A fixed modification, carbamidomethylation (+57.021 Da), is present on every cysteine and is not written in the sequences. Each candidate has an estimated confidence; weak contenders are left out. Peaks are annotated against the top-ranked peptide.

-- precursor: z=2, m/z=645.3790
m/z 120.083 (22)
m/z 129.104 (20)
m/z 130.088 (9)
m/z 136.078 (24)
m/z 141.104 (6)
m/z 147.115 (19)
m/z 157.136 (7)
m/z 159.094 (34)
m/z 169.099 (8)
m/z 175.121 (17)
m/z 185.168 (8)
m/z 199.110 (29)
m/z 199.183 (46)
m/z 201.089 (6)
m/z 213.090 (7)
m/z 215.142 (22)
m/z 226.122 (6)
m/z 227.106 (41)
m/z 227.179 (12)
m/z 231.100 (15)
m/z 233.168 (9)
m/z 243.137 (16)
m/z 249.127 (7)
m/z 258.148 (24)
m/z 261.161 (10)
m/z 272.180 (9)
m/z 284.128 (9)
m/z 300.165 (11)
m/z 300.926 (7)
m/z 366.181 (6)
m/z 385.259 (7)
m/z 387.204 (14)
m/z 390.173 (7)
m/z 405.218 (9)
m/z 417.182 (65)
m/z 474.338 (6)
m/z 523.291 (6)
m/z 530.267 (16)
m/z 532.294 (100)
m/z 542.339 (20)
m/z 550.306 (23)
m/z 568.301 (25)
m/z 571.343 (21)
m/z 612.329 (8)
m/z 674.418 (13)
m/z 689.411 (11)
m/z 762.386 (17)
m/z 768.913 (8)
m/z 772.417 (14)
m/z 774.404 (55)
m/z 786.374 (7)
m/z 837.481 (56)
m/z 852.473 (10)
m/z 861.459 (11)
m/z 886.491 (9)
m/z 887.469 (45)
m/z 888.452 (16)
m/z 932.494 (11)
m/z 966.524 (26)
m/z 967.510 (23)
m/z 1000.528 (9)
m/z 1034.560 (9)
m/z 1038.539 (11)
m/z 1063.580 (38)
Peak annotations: [(129.104, "y_1-H2O"), (130.088, "y_1-NH3"), (136.078, "Y immonium"), (147.115, "y_1"), (199.183, "a_2"), (227.179, "b_2"), (390.173, "int. PEY"), (474.338, "y_4"), (523.291, "y_9-H2O 2+"), (532.294, "y_9 2+"), (674.418, "y_6"), (837.481, "y_7"), (966.524, "y_8"), (1063.580, "y_9")]
Proposed peptides:
#1 LLPEYAELTLK | near certain, 99%
Mods: none; Calculated monoisotopic mass: 1288.7279 Da; Precursor error: +12.1 ppm; Matched intensity: 32%; Cleavages seen: 6 of 10; Measured neutral mass: 1288.743 Da; Order taken from the database: A6-E7, L8-L10
Further peaks fit a co-eluting peptide: VHELAPDVAIDSNPLWR/3 at m/z 644.68, with y_1 175.121, b_3 366.181, b_5 550.306, y_4 571.343, b_7 762.386, y_6 772.417, b_8 861.459, b_9 932.494, y_8 1000.528

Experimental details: Experimental condition: material: bacterial cells; medium: meat simulation medium; time: exponential growth phase. Proteolysis was carried out with trypsin. Spectra were acquired by HCD fragmentation; the instrument was Q Exactive HF-X.